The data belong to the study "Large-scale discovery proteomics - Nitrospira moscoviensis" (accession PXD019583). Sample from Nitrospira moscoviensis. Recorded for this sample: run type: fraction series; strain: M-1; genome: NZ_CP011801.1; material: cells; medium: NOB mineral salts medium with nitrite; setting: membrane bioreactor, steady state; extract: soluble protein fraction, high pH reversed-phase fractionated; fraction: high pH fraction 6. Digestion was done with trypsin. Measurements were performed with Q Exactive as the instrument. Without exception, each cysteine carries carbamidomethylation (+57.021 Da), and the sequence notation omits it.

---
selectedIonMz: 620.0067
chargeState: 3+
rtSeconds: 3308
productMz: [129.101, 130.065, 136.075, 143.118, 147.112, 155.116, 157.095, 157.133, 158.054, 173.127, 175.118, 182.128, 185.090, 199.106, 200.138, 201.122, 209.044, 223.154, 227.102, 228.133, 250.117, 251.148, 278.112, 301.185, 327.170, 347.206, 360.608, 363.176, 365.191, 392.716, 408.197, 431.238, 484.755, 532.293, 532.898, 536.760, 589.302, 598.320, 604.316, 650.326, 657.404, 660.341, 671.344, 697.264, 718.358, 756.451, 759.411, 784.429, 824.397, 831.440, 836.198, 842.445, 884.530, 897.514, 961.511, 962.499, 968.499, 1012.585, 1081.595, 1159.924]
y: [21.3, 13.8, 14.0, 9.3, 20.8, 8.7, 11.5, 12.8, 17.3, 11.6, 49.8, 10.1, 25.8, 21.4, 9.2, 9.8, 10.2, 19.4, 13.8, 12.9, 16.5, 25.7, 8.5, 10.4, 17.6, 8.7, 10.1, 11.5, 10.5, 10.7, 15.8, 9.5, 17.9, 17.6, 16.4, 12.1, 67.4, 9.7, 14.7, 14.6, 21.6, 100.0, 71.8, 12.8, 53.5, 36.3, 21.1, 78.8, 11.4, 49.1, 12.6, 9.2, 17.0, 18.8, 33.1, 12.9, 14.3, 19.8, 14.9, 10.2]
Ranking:
1. RVDAATGIITTVAGTGQAR | 99%
Molecular formula: C77H136N26O27
Calculated mass: 1857.0068 Da
Explained intensity: 44%
Bonds covered: 9 of 18
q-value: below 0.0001
From protein: Teneurin NHL domain-containing protein (NITMOv2_0861, A0A0K2G8J4)
Location: 176-194
Taxon: Nitrospira moscoviensis
Observed mass: 1856.998 Da
Marked peaks: 173.127: int(TV-CO), 175.118: y1, 201.122: int(TV), 228.133: int(VAG), 327.170: b7-H2O++, 392.716: b8++, 431.238: y4, 532.293: y5, 589.302: y6, 660.341: y7, 671.344: b7, 759.411: y8, 784.429: b8, 842.445: b18++, 897.514: b9, 961.511: y10, 1081.595: b11-H2O